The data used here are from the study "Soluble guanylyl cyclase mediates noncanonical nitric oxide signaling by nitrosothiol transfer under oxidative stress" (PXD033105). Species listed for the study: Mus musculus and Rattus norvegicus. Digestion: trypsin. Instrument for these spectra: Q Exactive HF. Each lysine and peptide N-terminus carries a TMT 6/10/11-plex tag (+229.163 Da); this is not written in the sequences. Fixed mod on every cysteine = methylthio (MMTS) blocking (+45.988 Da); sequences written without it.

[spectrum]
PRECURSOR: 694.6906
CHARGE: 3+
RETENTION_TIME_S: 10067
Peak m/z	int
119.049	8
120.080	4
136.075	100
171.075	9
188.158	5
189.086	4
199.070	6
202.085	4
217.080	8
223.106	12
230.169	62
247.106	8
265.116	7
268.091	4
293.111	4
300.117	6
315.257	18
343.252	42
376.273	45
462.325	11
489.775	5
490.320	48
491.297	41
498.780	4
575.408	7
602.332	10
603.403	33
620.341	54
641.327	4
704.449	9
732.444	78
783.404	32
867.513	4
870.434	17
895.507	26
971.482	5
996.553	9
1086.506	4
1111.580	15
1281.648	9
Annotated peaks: [(376.273, "y1 +K"), (491.297, "y2 +D"), (620.341, "y3 +E"), (783.404, "y4 +Y"), (870.434, "y5 +S"), (971.482, "y6 +T"), (1086.506, "y7 +D"), (343.252, "b1 +L"), (490.320, "b2 +F"), (603.403, "b3 +L"), (732.444, "b4 +E"), (895.507, "b5 +Y"), (996.553, "b6 +T"), (1111.580, "b7 +D"), (602.332, "y3-H2O"), (1281.648, "b9-H2O"), (315.257, "a1"), (462.325, "a2"), (575.408, "a3"), (704.449, "a4"), (867.513, "a5"), (171.075, "internal TS-H2O"), (189.086, "internal TS"), (199.070, "internal TD-H2O"), (217.080, "internal TD"), (247.106, "internal YT-H2O"), (265.116, "internal YT"), (293.111, "internal EY"), (120.080, "imm F"), (136.075, "imm Y"), (230.169, "whole tag")]
Best hit: LFLEYTDTSYEDK
Match probability: 99%
Mods: only the fixed ones; Neutral mass: 2081.050 Da